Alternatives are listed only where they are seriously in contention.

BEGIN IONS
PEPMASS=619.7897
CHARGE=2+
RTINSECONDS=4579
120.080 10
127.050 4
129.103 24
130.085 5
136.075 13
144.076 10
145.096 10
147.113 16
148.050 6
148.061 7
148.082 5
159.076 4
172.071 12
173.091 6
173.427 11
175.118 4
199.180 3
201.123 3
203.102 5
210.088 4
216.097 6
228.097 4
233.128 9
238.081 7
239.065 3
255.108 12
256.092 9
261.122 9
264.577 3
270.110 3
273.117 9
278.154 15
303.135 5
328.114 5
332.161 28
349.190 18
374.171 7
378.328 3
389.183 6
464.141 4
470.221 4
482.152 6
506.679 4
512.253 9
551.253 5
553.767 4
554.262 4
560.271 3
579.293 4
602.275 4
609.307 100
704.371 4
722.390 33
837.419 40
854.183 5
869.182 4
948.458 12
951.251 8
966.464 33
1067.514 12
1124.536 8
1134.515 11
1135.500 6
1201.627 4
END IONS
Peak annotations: y1 +K = 147.113, y2 +M = 278.154, y3 +A = 349.190, y4 +Y = 512.253, y5 +P = 609.307, y6 +L = 722.390, y7 +D = 837.419, y8 +E = 966.464, y9 +T = 1067.514, y10 +G = 1124.536, b2 +NG = 172.071, b3 +T = 273.117, y1-H2O = 129.103, y1-NH3 = 130.085, y2-NH3 = 261.122, y3-NH3 = 332.161, y8-H2O = 948.458, y10-H2O^2 = 553.767, y10-NH3^2 = 554.262, b3-H2O = 255.108, b3-NH3 = 256.092, a2 = 144.076, int(GT) = 159.076, imm. Y = 136.075
Proposed peptide: NGTEDLPYAMK
How sure: confident
Molecular formula: C53H83N13O19S
Species: Homo sapiens
Neutral mass: 1237.565 Da

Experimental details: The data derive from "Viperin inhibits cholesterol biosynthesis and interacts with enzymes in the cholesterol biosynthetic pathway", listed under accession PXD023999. This one is from Homo sapiens. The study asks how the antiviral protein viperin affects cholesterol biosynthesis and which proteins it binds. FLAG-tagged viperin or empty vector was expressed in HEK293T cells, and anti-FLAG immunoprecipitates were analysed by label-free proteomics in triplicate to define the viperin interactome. The sample: strain: HEK293T; material: cells; genotype: 3x-FLAG-viperin overexpression; treatment: anti-FLAG pull-down; extract: anti-FLAG immunoprecipitation. Peptides were produced with trypsin as the protease. How were the spectra acquired? On Orbitrap Fusion, using HCD.